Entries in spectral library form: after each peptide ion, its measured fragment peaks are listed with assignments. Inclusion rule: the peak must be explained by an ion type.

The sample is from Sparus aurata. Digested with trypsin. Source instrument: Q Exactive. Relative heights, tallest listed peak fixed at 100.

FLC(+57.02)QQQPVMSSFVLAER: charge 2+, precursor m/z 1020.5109
169.132: 8.7 "PV-28 internal"
175.118: 22.1 "y1"
185.164: 14.9 "VL-28 internal"
197.127: 6.4 "PV internal"
213.158: 7.8 "VL internal"
226.118: 7.3 "QP internal"
257.123: 6.8 "QQ internal"
261.157: 11.1 "b2"
289.095: 18.3 "C(+57.02)Q internal"
375.198: 11.0 "y3"
417.153: 12.2 "C(+57.02)QQ internal"
421.189: 12.5 "b3"
488.280: 9.5 "y4"
677.304: 8.1 "b5"
908.481: 12.5 "y8"
1039.515: 12.1 "y9"
1235.639: 100.0 "y11"
1363.705: 15.7 "y12"
1474.726: 6.4 "y13-17"
1491.753: 8.4 "y13"
1492.760: 11.3 "y13 13C"
ID confidence: 0.90

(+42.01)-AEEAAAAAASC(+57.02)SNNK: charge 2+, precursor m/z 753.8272
114.054: 15.5 "b1"
129.101: 26.9 "y1-18"
130.086: 7.8 "y1-17"
131.081: 15.7 "AS-28 internal"
147.112: 18.7 "y1"
159.075: 11.2 "AS internal"
202.081: 35.3 "SN internal"
243.096: 38.5 "b2"
259.091: 25.6 "EE internal"
372.137: 84.2 "b3"
375.196: 8.4 "y3"
425.163: 7.9 "b4-18"
443.174: 100.0 "b4"
462.227: 17.7 "y4"
514.211: 78.9 "b5"
585.248: 44.8 "b6"
622.257: 17.2 "y5"
656.284: 16.3 "b7"
709.287: 27.9 "y6"
780.325: 36.5 "y7"
851.362: 47.2 "y8"
922.398: 41.6 "y9"
993.434: 36.2 "y10"
1064.472: 22.4 "y11"
1135.498: 9.4 "y12"
ID confidence: 0.99